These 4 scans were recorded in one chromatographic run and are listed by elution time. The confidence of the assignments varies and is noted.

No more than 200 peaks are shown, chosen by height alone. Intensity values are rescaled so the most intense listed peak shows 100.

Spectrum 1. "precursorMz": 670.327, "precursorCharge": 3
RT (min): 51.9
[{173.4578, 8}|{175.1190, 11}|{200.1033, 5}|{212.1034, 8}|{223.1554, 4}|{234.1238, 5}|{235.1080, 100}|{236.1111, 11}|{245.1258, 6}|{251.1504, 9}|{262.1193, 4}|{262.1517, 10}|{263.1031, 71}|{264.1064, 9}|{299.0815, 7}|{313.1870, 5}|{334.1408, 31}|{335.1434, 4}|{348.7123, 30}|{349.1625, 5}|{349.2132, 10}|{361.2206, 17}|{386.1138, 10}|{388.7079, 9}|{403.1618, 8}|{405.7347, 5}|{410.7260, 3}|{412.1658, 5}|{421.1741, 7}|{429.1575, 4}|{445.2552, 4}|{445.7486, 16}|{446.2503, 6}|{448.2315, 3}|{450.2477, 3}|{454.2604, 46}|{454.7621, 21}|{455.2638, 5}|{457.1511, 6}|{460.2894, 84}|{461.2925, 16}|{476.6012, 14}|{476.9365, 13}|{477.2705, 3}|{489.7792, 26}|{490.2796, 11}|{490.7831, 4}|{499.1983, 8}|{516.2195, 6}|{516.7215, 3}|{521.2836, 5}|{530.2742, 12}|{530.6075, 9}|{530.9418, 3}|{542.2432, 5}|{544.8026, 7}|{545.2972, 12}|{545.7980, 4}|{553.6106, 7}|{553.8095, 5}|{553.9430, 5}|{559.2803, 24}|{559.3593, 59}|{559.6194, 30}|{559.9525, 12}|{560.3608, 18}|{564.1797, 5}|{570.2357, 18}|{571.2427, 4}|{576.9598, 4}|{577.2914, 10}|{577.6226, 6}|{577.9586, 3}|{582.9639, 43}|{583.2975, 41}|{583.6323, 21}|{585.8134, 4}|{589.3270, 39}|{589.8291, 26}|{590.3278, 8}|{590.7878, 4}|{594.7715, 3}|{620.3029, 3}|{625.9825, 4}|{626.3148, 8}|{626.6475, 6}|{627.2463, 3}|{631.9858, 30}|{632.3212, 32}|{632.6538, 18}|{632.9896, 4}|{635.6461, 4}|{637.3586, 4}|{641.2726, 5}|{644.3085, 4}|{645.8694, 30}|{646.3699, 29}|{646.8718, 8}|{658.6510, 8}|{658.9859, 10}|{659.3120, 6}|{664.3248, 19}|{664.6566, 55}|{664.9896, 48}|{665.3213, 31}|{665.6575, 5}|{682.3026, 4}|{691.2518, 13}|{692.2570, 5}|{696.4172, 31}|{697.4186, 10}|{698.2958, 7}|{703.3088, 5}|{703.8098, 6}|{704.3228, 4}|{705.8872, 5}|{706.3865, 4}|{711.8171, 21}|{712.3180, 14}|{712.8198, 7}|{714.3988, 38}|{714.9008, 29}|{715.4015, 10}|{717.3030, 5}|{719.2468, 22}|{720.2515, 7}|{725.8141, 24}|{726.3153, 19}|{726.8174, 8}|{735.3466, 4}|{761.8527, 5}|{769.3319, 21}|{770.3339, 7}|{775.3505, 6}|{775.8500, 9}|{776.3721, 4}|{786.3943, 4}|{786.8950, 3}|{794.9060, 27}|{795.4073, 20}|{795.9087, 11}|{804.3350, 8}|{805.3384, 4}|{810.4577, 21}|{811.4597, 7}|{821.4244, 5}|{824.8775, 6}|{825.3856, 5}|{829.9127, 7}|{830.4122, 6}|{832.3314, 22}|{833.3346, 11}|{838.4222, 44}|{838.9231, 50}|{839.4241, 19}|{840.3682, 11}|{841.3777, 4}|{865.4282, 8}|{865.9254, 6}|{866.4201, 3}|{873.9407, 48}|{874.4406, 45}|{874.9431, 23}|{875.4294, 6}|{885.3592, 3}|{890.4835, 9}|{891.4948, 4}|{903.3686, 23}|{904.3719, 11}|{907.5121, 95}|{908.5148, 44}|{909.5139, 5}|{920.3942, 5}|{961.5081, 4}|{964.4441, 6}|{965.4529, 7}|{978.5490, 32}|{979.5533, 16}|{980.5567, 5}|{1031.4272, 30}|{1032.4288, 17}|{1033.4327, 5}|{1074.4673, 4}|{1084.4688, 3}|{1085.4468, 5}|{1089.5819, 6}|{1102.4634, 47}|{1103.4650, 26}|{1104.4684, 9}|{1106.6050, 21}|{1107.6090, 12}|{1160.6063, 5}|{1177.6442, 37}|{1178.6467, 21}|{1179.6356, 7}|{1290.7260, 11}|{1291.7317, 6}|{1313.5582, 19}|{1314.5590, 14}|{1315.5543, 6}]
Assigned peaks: 175.1190: y(1), 200.1033: internal AQ, 212.1034: internal PN, 223.1554: internal HL-28, 235.1080: a(2), 236.1111: a(2) M+1, 245.1258: y(2)-17, 251.1504: internal HL, 262.1517: y(2), 263.1031: b(2), 264.1064: b(2) M+1, 299.0815: internal C[+58.0055]H, 313.1870: internal LAQ, 334.1408: b(3), 335.1434: b(3) M+1, 348.7123: y(6)^2, 349.1625: internal PNH, 349.2132: y(6)^2 M+1, 361.2206: y(3), 386.1138: internal SC[+58.0055]H, 403.1618: b(4)-18, 405.7347: y(7)^2, 412.1658: internal C[+58.0055]HL, 421.1741: b(4), 445.2552: y(8)-18^2, 445.7486: y(8)-17^2, 446.2503: y(8)-17^2 M+1, 448.2315: internal PNHV, 450.2477: internal HLAQ, 454.2604: y(8)^2, 454.7621: y(8)^2 M+1, 455.2638: y(8)^2 M+2, 457.1511: internal ASC[+58.0055]H, 460.2894: y(4), 461.2925: y(4) M+1, 489.7792: y(9)^2, 490.2796: y(9)^2 M+1, 490.7831: y(9)^2 M+2, 499.1983: internal SC[+58.0055]HL, 516.2195: b(9)^2, 516.7215: b(9)^2 M+1, 544.8026: y(10)-18^2, 545.2972: y(10)-17^2, 545.7980: y(10)-17^2 M+1, 553.8095: y(10)^2, 559.2803: y(15)^3, 559.3593: y(5), 559.6194: y(15)^3 M+1, 559.9525: y(15)^3 M+2, 560.3608: y(5) M+1, 564.1797: b(5)-18, 582.9639: y(16)^3, 583.2975: y(16)^3 M+1, 583.6323: y(16)^3 M+2, 589.3270: y(11)^2, 589.8291: y(11)^2 M+1, 590.3278: y(11)^2 M+2, 631.9858: y(17)^3, 632.3212: y(17)^3 M+1, 632.6538: y(17)^3 M+2, 632.9896: y(17)^3 M+3, 637.3586: y(12)-17^2, 645.8694: y(12)^2, 646.3699: internal PNHVVV, 664.3248: precursor-18^3, 664.6566: precursor-17^3, 664.9896: precursor-17^3 M+1, 665.3213: precursor-17^3 M+2, 665.6575: precursor-17^3 M+3, 691.2518: a(6), 692.2570: a(6) M+1, 696.4172: y(6), 697.4186: y(6) M+1, 705.8872: y(13)-17^2, 706.3865: y(13)-17^2 M+1, 714.3988: y(13)^2, 714.9008: y(13)^2 M+1, 715.4015: y(13)^2 M+2, 717.3030: b(13)-17^2, 719.2468: b(6), 720.2515: b(6) M+1, 725.8141: b(13)^2, 726.3153: b(13)^2 M+1, 726.8174: b(13)^2 M+2, 775.3505: b(14)^2, 775.8500: b(14)^2 M+1, 786.3943: y(14)-17^2, 786.8950: y(14)-17^2 M+1, 794.9060: y(14)^2, 795.4073: y(14)^2 M+1, 795.9087: y(14)^2 M+2, 804.3350: a(7), 805.3384: a(7) M+1, 810.4577: y(7), 811.4597: y(7) M+1, 824.8775: b(15)^2, 825.3856: b(15)^2 M+1, 829.9127: y(15)-17^2, 830.4122: y(15)-17^2 M+1, 832.3314: b(7), 833.3346: b(7) M+1, 838.4222: y(15)^2, 838.9231: y(15)^2 M+1, 839.4241: y(15)^2 M+2, 873.9407: y(16)^2, 874.4406: y(16)^2 M+1, 874.9431: y(16)^2 M+2, 885.3592: b(8)-18, 890.4835: y(8)-17, 891.4948: y(8)-17 M+1, 903.3686: b(8), 904.3719: b(8) M+1, 907.5121: y(8), 908.5148: y(8) M+1, 909.5139: y(8) M+2, 978.5490: y(9), 979.5533: y(9) M+1, 980.5567: y(9) M+2, 1031.4272: b(9), 1032.4288: b(9) M+1, 1033.4327: b(9) M+2, 1074.4673: a(10), 1085.4468: b(10)-17, 1089.5819: y(10)-17, 1102.4634: b(10), 1103.4650: b(10) M+1, 1104.4684: b(10) M+2, 1106.6050: y(10), 1107.6090: y(10) M+1, 1177.6442: y(11), 1178.6467: y(11) M+1, 1179.6356: y(11) M+2, 1290.7260: y(12), 1291.7317: y(12) M+1, 1313.5582: b(12), 1314.5590: b(12) M+1, 1315.5543: b(12) M+2
Proposed sequence: DFASC[+58.0055]HLAQAPNHVVVSR
How sure: 90%

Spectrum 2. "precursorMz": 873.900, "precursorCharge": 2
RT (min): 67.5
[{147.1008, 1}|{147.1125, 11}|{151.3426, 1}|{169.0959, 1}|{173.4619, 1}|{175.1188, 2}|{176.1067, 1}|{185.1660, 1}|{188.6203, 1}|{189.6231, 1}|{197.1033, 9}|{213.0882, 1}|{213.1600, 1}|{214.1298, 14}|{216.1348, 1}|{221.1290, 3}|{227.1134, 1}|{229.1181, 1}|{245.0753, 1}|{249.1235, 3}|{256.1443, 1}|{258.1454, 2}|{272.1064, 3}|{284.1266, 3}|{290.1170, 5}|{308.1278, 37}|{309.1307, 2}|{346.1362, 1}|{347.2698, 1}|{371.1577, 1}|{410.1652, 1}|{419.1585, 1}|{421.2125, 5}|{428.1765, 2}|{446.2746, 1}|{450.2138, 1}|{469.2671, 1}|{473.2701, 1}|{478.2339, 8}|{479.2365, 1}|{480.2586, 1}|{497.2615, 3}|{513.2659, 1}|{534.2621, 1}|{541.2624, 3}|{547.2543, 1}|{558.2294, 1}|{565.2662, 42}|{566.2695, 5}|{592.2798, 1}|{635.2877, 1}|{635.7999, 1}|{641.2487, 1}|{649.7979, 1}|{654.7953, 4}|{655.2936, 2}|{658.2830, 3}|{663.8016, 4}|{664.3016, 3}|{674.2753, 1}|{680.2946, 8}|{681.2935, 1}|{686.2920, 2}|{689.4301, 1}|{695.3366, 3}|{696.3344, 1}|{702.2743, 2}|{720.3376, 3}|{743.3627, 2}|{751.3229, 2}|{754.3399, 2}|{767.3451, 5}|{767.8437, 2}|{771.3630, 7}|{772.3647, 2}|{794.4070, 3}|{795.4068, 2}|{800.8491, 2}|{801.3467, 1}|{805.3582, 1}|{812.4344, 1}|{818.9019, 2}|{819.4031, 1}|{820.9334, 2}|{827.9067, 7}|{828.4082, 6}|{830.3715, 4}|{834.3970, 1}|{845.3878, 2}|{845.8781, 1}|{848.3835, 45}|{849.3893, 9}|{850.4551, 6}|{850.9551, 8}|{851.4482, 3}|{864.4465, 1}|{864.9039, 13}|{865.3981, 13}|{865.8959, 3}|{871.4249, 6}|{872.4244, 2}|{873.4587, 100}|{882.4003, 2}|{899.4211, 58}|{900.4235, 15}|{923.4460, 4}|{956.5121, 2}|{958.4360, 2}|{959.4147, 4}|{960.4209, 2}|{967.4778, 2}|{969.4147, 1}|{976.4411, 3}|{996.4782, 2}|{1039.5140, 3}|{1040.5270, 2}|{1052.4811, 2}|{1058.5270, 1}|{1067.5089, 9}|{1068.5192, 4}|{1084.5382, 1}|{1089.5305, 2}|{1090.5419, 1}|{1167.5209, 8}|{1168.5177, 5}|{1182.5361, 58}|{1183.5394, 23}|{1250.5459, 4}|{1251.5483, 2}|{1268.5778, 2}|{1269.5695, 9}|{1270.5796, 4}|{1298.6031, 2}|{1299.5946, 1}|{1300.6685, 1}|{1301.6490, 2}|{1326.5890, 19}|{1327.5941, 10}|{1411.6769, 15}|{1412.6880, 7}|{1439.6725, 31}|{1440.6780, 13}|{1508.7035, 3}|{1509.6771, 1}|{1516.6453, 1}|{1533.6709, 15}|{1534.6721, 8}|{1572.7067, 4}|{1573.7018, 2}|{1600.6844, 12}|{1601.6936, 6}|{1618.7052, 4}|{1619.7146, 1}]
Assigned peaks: 147.1125: y(1), 169.0959: internal PA, 197.1033: b(2)-17, 214.1298: b(2), 258.1454: internal SGL, 284.1266: internal PAD, 290.1170: y(2)-18, 308.1278: y(2), 309.1307: y(2) M+1, 371.1577: internal PADS, 419.1585: internal SGLC[+58.0055], 421.2125: y(3), 428.1765: internal PADSG, 450.2138: b(7)^2, 469.2671: a(4), 478.2339: y(4), 479.2365: y(4) M+1, 497.2615: b(4), 534.2621: b(9)^2, 541.2624: internal PADSGL, 547.2543: y(5)-18, 565.2662: y(5), 566.2695: y(5) M+1, 635.2877: b(11)^2, 635.7999: b(11)^2 M+1, 641.2487: b(5)-17, 654.7953: b(12)-18^2, 655.2936: b(12)-18^2 M+1, 658.2830: b(5), 663.8016: b(12)^2, 664.3016: b(12)^2 M+1, 680.2946: y(6), 681.2935: y(6) M+1, 686.2920: internal PWC[+58.0055]LQ, 720.3376: b(13)^2, 743.3627: a(6), 751.3229: y(7), 754.3399: b(6)-17, 767.3451: y(13)^2, 767.8437: y(13)^2 M+1, 771.3630: b(6), 772.3647: b(6) M+1, 800.8491: b(14)^2, 801.3467: b(14)^2 M+1, 830.3715: y(8)-18, 845.3878: y(14)^2, 845.8781: y(14)^2 M+1, 848.3835: y(8), 849.3893: y(8) M+1, 864.9039: precursor-18^2, 865.3981: precursor-18^2 M+1, 865.8959: precursor-18^2 M+2, 871.4249: a(7), 872.4244: a(7) M+1, 882.4003: b(7)-17, 899.4211: b(7), 900.4235: b(7) M+1, 958.4360: y(9)-18, 959.4147: y(9)-17, 960.4209: y(9)-17 M+1, 976.4411: y(9), 996.4782: b(8), 1039.5140: a(9), 1040.5270: a(9) M+1, 1067.5089: b(9), 1068.5192: b(9) M+1, 1089.5305: y(10), 1090.5419: y(10) M+1, 1182.5361: b(10), 1183.5394: b(10) M+1, 1250.5459: y(11), 1251.5483: y(11) M+1, 1269.5695: b(11), 1270.5796: b(11) M+1, 1298.6031: a(12), 1299.5946: a(12) M+1, 1326.5890: b(12), 1327.5941: b(12) M+1, 1411.6769: a(13), 1412.6880: a(13) M+1, 1439.6725: b(13), 1440.6780: b(13) M+1, 1516.6453: y(13)-17, 1533.6709: y(13), 1534.6721: y(13) M+1, 1572.7067: a(14), 1573.7018: a(14) M+1, 1600.6844: b(14), 1601.6936: b(14) M+1
Proposed sequence: GRPWC[+58.0055]LQPADSGLC[+58.0055]K
How sure: 90%

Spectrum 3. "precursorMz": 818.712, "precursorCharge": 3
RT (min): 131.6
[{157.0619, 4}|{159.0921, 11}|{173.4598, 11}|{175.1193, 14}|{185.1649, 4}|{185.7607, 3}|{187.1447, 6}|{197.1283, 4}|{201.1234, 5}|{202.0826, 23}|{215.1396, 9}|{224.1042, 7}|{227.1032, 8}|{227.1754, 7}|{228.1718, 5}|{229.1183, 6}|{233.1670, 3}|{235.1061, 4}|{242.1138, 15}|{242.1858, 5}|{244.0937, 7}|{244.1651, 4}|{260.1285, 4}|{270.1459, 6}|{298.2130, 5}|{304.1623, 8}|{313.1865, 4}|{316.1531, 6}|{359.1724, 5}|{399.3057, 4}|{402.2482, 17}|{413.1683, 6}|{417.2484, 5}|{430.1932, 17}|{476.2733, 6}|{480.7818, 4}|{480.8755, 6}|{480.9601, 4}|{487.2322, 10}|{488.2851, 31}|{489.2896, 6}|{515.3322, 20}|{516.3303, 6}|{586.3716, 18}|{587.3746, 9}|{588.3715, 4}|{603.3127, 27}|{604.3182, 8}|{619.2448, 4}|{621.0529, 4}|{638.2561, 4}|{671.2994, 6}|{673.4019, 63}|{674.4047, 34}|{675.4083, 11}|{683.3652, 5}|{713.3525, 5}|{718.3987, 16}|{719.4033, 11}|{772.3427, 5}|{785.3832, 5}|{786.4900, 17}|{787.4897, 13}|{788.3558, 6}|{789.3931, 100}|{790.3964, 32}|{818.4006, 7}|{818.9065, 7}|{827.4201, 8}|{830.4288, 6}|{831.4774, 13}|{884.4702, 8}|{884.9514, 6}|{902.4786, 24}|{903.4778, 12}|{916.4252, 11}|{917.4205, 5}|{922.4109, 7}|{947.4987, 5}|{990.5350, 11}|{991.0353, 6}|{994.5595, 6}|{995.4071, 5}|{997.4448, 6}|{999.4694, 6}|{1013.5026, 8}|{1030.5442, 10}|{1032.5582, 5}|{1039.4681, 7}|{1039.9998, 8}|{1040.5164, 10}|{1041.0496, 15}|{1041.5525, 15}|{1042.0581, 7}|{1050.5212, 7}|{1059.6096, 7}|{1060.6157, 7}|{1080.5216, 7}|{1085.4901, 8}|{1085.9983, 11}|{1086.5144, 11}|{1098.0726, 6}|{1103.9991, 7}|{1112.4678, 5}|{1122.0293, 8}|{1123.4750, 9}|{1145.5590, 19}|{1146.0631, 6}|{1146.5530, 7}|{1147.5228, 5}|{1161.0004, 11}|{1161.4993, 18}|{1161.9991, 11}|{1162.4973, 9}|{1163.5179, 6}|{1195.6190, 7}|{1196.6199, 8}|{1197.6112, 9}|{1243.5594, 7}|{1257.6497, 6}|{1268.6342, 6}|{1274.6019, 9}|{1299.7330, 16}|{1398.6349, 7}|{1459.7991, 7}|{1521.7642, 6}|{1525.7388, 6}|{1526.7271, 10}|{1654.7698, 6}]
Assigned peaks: 159.0921: imm. W, 175.1193: y(1), 202.0826: b(2), 304.1623: y(2), 359.1724: internal PFN, 413.1683: b(4)-17, 417.2484: y(3), 430.1932: b(4), 487.2322: internal PFNQ, 488.2851: y(4), 489.2896: y(4) M+1, 603.3127: y(5), 604.3182: y(5) M+1, 788.3558: b(7), 789.3931: y(6), 790.3964: y(6) M+1, 884.4702: y(7)-18, 902.4786: y(7), 903.4778: y(7) M+1, 916.4252: b(8), 917.4205: b(8) M+1, 1013.5026: y(8)-17, 1030.5442: y(8), 1145.5590: y(9), 1146.5530: y(9) M+1, 1163.5179: b(10)-17, 1274.6019: y(10)
Proposed sequence: SNLDPFNQYTEDQIWDALER
How sure: 99%
Monoisotopic mass: 2453.1135 Da; Share of listed intensity explained: 33%; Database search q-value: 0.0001

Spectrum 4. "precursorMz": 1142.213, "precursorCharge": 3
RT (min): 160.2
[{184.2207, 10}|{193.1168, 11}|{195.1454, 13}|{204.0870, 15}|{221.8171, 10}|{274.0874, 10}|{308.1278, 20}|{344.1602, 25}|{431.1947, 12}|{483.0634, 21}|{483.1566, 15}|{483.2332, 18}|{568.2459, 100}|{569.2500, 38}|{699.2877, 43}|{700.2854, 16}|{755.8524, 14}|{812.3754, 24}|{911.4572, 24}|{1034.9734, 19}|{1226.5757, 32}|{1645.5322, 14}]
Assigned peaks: 308.1278: y(2), 568.2459: y(4), 569.2500: y(4) M+1, 699.2877: y(5), 700.2854: y(5) M+1, 812.3754: y(6), 911.4572: y(7), 1226.5757: y(10)
Proposed sequence: LELPQYTASGSDVESPYTFIDSLVLMPYC[+58.0055]K
How sure: 60%

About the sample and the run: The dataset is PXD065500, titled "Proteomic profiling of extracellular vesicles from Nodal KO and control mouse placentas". Sampled organism(s): Mus musculus. Recorded for this sample: material: placental extracellular vesicles; time: embryonic day 10.5; extract: size exclusion chromatography EVs, gel band. Protein cleavage by trypsin. Measurements were performed with Orbitrap Fusion as the instrument.